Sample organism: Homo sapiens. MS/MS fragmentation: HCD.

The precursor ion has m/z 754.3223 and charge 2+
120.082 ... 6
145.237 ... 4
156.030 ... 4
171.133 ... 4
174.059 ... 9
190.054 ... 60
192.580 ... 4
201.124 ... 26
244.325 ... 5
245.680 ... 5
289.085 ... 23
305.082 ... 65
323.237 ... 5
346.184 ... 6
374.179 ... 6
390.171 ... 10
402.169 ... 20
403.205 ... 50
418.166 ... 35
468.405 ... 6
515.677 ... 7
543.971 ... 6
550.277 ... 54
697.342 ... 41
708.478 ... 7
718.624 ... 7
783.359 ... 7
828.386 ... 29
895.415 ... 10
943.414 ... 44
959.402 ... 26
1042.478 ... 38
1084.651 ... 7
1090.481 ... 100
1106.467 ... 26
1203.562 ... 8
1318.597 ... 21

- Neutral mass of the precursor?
  It comes to 1506.630 Da, via (m/z − 1.00728) × 2.

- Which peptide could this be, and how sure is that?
  [Acetyl]-M[Oxidation]DIFDMFFGGGGR (confidence 0.99)

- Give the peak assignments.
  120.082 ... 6 [Imm-F]
145.237 ... 4 [unknown]
156.030 ... 4 [unknown]
171.133 ... 4 [unknown]
174.059 ... 9 [unknown]
190.054 ... 60 [b(1)]
192.580 ... 4 [unknown]
201.124 ... 26 [unknown]
244.325 ... 5 [unknown]
245.680 ... 5 [unknown]
289.085 ... 23 [unknown]
305.082 ... 65 [b(2)]
323.237 ... 5 [unknown]
346.184 ... 6 [y(4)]
374.179 ... 6 [unknown]
390.171 ... 10 [a(3)]
402.169 ... 20 [unknown]
403.205 ... 50 [y(5)]
418.166 ... 35 [b(3)]
468.405 ... 6 [unknown]
515.677 ... 7 [unknown]
543.971 ... 6 [unknown]
550.277 ... 54 [y(6)]
697.342 ... 41 [y(7)]
708.478 ... 7 [unknown]
718.624 ... 7 [unknown]
783.359 ... 7 [unknown]
828.386 ... 29 [y(8)]
895.415 ... 10 [unknown]
943.414 ... 44 [y(9)]
959.402 ... 26 [unknown]
1042.478 ... 38 [unknown]
1084.651 ... 7 [unknown]
1090.481 ... 100 [y(10)]
1106.467 ... 26 [unknown]
1203.562 ... 8 [y(11)]
1318.597 ... 21 [y(12)]

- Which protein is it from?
  DnaJ homolog subfamily A member 1 (DNAJA1, P31689), residues 85 to 97 (shared; other genes: 1).

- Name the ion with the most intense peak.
  m/z 1090.481 represents y(10), namely the last 10 residues (FDMFFGGGGR), charge 1+.

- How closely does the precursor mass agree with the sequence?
  Taking 754.3209 as the calculated m/z, the error equals +1.9 ppm.

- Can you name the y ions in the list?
  y4, y5, y6, y7, y8, y9, y10, y11 and y12.